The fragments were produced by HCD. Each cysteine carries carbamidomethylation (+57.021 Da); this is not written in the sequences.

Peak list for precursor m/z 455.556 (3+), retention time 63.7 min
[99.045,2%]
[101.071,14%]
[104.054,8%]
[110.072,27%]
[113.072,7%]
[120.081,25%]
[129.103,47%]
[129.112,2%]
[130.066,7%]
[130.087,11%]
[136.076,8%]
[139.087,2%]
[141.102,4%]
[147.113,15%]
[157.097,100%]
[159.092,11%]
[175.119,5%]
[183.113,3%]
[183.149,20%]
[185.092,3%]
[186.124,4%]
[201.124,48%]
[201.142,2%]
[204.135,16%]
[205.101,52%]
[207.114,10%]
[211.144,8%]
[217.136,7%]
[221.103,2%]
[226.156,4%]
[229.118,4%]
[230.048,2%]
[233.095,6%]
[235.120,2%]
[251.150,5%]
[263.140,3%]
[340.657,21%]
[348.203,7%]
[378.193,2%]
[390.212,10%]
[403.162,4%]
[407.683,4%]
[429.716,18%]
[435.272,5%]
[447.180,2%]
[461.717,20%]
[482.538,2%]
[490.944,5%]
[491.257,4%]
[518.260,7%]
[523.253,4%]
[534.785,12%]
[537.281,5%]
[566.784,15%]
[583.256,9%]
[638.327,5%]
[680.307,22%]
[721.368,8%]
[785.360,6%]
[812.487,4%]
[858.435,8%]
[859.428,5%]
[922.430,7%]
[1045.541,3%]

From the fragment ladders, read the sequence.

The 3+ precursor ion, m/z 455.556, has neutral mass 1363.646 Da.

Series: y; read from: C-terminus; start: water plus a proton (19.018):
y1 147.113: +128.095 = K
y2 204.135: +57.022 = G
y3 390.212: +186.077 = W
y4 537.281: +147.069 = F
y5 638.327: +101.046 = T
y6 785.360: +147.033 = M(+15.99)
y7 922.430: +137.070 = H
Step from the last y ion to MH+: 442.22 = an unassigned stretch

The steps fix (442.22 Da)HM(ox)TFWGK, where a mass stands for residues that they leave open.

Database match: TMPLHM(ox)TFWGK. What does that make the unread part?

- TMPL: calculated 442.225, observed 442.22
Whole peptide: calculated 1363.642 Da, measured 1363.646.

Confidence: confident
Ions assigned:
ion	m/z
immonium M	104.054
immonium H	110.072
immonium F	120.081
y1-H2O	129.103
y1-NH3	130.087
y1	147.113
immonium W	159.092
y2-H2O	186.124
y2	204.135
a2	205.101
b2	233.095
PLH internal	348.203
y9+++	378.193
y3	390.212
y7-CH4SO++	429.716
y7++	461.717
y8++	518.260
y9-CH4SO++	534.785
y4	537.281
y9++	566.784
y5	638.327
y6-CH4SO	721.368
y6	785.360
y7	922.430